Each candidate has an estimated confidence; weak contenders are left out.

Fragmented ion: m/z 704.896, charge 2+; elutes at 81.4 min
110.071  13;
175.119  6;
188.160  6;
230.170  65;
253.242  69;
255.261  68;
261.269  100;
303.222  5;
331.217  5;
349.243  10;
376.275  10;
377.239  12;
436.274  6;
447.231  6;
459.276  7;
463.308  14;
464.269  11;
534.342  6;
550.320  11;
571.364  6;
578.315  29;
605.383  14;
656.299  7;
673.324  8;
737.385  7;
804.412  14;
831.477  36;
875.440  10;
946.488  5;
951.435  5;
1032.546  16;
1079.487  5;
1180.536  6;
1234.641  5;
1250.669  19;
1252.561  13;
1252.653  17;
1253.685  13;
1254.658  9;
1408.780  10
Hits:
1) (tmt)-FSNPEAASK(tmt), very high, 99%
Chemical formula: C57[13C]8H103N13[15N]2O19
Calculated monoisotopic mass: 1407.7764 Da
Intensity explained: 41%
Neutral mass: 1407.777 Da
Order not fixed by the main ion series: P4-E5
Assigned peaks: [(230.170, "whole tag"), (349.243, "a1"), (376.275, "y1"), (377.239, "b1"), (436.274, "a2"), (463.308, "y2"), (464.269, "b2"), (534.342, "y3"), (550.320, "a3"), (578.315, "b3"), (605.383, "y4"), (804.412, "b5"), (831.477, "y6"), (875.440, "b6"), (946.488, "b7"), (1032.546, "y8"), (1408.780, "precursor")]

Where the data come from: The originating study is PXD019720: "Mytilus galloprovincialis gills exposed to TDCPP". The specimen is from Mytilus galloprovincialis. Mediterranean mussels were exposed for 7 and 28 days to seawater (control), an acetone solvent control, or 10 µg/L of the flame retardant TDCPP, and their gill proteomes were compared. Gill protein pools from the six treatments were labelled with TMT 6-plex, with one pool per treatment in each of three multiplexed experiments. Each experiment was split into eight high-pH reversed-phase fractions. Proteolytic enzyme: trypsin. Data acquired on LTQ Orbitrap Elite.